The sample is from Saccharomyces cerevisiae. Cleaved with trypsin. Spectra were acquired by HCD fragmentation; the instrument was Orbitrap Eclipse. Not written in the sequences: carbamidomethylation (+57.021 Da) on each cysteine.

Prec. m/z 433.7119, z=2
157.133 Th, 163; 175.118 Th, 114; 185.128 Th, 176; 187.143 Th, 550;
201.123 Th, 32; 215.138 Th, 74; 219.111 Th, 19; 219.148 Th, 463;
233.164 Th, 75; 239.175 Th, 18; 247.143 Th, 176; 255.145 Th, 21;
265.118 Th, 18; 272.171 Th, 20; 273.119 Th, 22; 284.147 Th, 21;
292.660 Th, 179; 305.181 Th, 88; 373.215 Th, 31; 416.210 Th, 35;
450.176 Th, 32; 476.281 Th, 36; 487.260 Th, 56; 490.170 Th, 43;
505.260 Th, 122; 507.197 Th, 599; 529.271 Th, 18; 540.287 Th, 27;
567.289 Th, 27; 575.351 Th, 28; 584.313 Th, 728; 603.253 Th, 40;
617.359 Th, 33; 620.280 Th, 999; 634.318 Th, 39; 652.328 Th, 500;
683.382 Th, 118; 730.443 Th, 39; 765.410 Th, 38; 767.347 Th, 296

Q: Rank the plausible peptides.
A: VFIGCDR (99%)

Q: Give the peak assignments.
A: y1 (175.12), a2 (219.15), b2 (247.14), y2-NH3 (273.12), y3 (450.18), y4-NH3 (490.17), y4 (507.20), y5-NH3 (603.25), y5 (620.28), y6 (767.35)

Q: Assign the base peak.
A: The peak at m/z 620.280 is assigned to y5, which represents the last 5 residues (IGCDR), charge 1+.

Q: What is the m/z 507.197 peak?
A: mz=507.197; ion=y4; description=the last 4 residues (GCDR), charge 1+

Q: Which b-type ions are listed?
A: b2.

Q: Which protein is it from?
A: Ribonuclease T2-like (RNY1, Q02933), residues 237 to 243.